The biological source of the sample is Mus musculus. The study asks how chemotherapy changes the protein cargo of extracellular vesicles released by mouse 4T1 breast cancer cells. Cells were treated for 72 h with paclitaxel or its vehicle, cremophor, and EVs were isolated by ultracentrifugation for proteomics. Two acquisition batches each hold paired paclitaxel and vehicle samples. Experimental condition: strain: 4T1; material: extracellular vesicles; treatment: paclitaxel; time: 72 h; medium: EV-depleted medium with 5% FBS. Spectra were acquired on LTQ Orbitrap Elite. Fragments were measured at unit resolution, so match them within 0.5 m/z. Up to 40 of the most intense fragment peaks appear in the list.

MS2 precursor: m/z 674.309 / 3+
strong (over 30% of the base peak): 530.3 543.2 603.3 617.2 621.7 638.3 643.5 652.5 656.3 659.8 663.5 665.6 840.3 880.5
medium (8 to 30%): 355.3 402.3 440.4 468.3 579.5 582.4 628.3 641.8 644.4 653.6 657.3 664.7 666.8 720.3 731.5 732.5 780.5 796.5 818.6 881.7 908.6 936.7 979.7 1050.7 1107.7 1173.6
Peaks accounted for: nothing assigned
Best hit: unassigned
Measured neutral mass: 2019.905 Da